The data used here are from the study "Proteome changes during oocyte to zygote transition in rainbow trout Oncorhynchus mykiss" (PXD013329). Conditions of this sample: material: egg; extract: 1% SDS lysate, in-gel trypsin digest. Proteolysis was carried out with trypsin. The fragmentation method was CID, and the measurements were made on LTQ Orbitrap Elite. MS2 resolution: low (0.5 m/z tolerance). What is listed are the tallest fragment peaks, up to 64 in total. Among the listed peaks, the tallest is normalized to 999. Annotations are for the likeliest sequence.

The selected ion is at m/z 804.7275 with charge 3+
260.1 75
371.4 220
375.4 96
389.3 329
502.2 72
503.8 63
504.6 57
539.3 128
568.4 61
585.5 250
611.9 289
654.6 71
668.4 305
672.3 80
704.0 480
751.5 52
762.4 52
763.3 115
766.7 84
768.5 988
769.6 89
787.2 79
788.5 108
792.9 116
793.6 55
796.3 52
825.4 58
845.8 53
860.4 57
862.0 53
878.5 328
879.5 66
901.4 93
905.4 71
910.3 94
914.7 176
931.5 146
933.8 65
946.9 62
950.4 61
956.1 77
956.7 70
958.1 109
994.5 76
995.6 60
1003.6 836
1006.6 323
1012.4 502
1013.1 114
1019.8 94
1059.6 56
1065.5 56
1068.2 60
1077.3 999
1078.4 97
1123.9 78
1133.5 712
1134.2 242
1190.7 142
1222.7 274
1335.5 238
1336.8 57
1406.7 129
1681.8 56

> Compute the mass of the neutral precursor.
Take the m/z, subtract 1.00728, multiply what remains by 3, and you get 2411.161 Da.

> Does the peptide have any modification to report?
Yes, the peptide is modified: oxidation on M3, carbamidomethylation on C7 and carbamidomethylation on C15.

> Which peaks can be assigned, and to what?
260.1 = y_2, 389.3 = y_3, 502.2 = y_4, 763.3 = y_6, 878.5 = y_7, 1006.6 = y_8, 503.8 = y_8++, 539.3 = y_9++, 1190.7 = y_10, 914.7 = y_15++, 1019.8 = y_17++, 672.3 = b_6, 1222.7 = b_10, 611.9 = b_10++, 668.4 = b_11++, 1406.7 = b_12, 704.0 = b_12++, 825.4 = b_14++, 956.1 = b_16++, 1012.4 = b_17++, 1077.3 = b_18++, 1133.5 = b_19++, 371.4 = y_3-H2O, 1059.6 = y_9-H2O, 862.0 = y_14-H2O++, 946.9 = b_16-H2O++, 1003.6 = b_17-H2O++, 1068.2 = b_18-H2O++, 585.5 = b_5 or y_5-H2O, 879.5 = y_7 iso1

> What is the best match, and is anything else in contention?
INM[Oxidation]PLSC[Carbamidomethyl]YQVLAQDC[Carbamidomethyl]TIELK (98%)

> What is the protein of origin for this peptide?
Phosvitin (A0A8K9UXD9), residues 1414 to 1433 (not unique: other genes encoding it, 17).

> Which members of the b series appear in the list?
b6, b10, b11, b12, b14, b16, b17, b18 and b19.

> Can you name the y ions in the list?
y2, y3, y4, y6, y7, y8, y9, y10, y15 and y17.

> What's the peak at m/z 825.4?
m/z 825.4 is due to b_14++, that is, the first 14 residues (INMPLSCYQVLAQD), charge 2+.